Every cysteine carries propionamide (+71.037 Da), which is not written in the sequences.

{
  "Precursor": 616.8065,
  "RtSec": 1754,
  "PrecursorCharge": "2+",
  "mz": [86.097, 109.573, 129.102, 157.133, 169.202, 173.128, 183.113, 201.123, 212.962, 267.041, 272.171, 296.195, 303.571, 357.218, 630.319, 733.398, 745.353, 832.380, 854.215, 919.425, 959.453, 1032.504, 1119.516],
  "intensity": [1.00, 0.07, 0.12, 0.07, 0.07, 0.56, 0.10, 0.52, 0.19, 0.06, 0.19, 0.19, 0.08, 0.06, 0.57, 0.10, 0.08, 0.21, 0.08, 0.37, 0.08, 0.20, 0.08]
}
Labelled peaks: {"y7": 630.319, "y8 +D": 745.353, "y9 +S": 832.380, "y10 +S": 919.425, "y11 +L": 1032.504, "y12 +S": 1119.516, "b2 +IS": 201.123, "y1-H2O": 129.102, "b2-H2O": 183.113, "b3-H2O": 296.195, "a2": 173.128, "immonium L/I": 86.097}
Top hit: ISLSSDPSGGANK
Confidence: 99%
Modified residues: none; Calculated mass: 1231.6044 Da; Error: -4.9 ppm; Explained intensity: 79%; Cleavages seen: 6 of 12

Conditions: Taxon: Bos taurus. Sample details: strain: German Holstein; material: kidney cortex and medulla; medium: total mixed ration, 15% crude protein. The proteins underwent trypsin digestion. Spectra from Q Exactive HF.